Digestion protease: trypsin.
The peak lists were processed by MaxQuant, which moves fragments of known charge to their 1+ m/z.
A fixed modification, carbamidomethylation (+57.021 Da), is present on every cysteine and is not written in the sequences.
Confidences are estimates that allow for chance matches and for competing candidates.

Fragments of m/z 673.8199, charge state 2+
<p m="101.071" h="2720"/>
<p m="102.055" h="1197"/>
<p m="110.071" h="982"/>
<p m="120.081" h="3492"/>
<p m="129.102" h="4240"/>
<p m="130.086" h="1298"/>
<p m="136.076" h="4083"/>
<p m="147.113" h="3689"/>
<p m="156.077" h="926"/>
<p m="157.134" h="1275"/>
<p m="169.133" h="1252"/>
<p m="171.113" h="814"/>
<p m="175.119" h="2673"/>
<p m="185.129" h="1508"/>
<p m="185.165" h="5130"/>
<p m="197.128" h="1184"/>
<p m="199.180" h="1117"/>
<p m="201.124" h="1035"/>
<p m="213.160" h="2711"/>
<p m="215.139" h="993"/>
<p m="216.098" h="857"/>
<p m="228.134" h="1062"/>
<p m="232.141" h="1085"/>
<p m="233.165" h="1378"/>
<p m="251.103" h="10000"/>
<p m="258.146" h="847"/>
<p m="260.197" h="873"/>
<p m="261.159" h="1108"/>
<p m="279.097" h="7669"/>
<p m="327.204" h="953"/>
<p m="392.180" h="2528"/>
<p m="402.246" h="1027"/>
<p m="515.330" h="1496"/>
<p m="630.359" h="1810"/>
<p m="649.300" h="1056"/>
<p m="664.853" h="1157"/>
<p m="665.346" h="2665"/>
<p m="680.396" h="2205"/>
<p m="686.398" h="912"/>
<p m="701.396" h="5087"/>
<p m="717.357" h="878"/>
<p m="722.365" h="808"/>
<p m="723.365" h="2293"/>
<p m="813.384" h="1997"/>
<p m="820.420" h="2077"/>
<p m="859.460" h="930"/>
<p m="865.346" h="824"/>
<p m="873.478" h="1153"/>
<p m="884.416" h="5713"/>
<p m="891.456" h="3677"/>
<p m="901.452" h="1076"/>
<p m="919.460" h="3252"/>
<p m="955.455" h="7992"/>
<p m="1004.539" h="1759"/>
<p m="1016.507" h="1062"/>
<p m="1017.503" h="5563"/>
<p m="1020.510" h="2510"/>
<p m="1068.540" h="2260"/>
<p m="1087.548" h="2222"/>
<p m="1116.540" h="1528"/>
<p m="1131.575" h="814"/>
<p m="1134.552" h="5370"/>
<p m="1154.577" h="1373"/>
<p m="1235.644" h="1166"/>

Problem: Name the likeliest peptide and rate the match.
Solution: DYLAAM[Oxidation]DQYIK 0.99

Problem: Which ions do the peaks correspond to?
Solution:
* 251.103 = a2+
* 955.455 = y8+
* 279.097 = b2+
* 884.416 = y7+
* 129.102 = y1-H2O+
* 136.076 = immonium Y
* 147.113 = y1+
* 891.456 = y8-CH4SO+
* 101.071 = immonium Q
* 392.180 = b3+
* 1068.540 = y9+
* 820.420 = y7-CH4SO+
* 813.384 = y6+
* 1004.539 = y9-CH4SO+
* 130.086 = y1-NH3+
* 260.197 = y2+

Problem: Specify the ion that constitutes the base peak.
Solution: m/z 251.103 is labelled a2+, which refers to the first 2 residues (DY), charge 1+, minus CO.

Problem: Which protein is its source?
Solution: Pre-mRNA-splicing factor 18 (LOC104223607, A0A1U7WFD9, Nicotiana sylvestris), residues 301 to 311 (other genes whose proteins hold it: 1).

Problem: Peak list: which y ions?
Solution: y1, y2, y6, y7, y8 and y9.

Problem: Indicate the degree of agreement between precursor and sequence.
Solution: The theoretical value, m/z 673.8185, yields a relative error of +2.1 ppm.